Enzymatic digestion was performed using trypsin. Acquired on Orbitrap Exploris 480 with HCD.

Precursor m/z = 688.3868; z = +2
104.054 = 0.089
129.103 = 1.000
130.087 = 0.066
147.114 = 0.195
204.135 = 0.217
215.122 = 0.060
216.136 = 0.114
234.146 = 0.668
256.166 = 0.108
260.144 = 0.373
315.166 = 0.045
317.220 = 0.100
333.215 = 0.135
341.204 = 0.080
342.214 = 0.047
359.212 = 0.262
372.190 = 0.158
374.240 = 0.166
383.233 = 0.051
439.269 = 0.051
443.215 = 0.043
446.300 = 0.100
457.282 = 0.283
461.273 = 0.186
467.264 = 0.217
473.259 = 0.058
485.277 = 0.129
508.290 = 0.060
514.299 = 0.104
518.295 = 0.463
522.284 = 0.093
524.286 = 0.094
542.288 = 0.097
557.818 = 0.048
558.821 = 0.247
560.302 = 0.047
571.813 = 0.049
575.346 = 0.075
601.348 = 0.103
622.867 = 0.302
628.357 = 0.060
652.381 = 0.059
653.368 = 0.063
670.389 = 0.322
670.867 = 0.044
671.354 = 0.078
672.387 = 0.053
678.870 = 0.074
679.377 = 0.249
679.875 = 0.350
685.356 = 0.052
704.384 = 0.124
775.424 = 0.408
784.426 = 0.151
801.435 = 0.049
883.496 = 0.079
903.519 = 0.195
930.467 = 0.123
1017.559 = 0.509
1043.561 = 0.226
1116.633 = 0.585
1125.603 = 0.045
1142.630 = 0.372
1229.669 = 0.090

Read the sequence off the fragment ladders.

Precursor m/z 688.3868 at 2+ works out to 1374.759 Da neutral mass.

Reading the y ions from the C-terminus, with water plus a proton (19.018) as the start:
y1 147.114: +128.096 = K
y2 234.146: +87.032 = S
y3 333.215: +99.069 = V
y4 446.300: +113.085 = L/I
y5 575.346: +129.046 = E
y6 704.384: +129.038 = E
y7 775.424: +71.040 = A
y8 903.519: +128.095 = K
y9 1017.559: +114.040 = N
y10 1116.633: +99.074 = V
End of the y ladder to MH+: 259.13 = a gap that could be K + M

The b series is read from the N-terminus and starts from a proton (1.007):
b2 260.144: +259.137 = a gap that could be K + M
b3 359.212: +99.068 = V
b4 473.259: +114.047 = N
b5 601.348: +128.089 = K
b6 672.387: +71.039 = A
b7 801.435: +129.048 = E
b8 930.467: +129.032 = E
b9 1043.561: +113.094 = L/I
b10 1142.630: +99.069 = V
b11 1229.669: +87.039 = S
Difference between MH+ less water and the last b ion: 128.09 = K

Putting the steps together: [259.137]VNKAEELVSK. This is not a full sequence. L stands for leucine or isoleucine, which have the same mass.

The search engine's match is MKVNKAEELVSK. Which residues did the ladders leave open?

259.137: MK, 259.135 by calculation
Total: 1374.754 Da calculated, 1374.759 Da from the precursor.

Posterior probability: 99%
Fragment ions: 104.054 [imm. M] | 129.103 [y1-H2O] | 130.087 [y1-NH3] | 147.114 [y1] | 216.136 [y2-H2O] | 234.146 [y2] | 260.144 [b2] | 333.215 [y3] | 341.204 [b3-H2O] | 342.214 [int(KVN)] | 359.212 [b3] | 443.215 [int(AEEL)] | 446.300 [y4] | 473.259 [b4] | 522.284 [b9++] | 558.821 [y10++] | 571.813 [b10++] | 575.346 [y5] | 601.348 [b5] | 622.867 [y11++] | 672.387 [b6] | 679.377 [p-H2O++] | 679.875 [p-NH3++] | 704.384 [y6] | 775.424 [y7] | 801.435 [b7] | 903.519 [y8] | 930.467 [b8] | 1017.559 [y9] | 1043.561 [b9] | 1116.633 [y10] | 1125.603 [b10-NH3] | 1142.630 [b10] | 1229.669 [b11]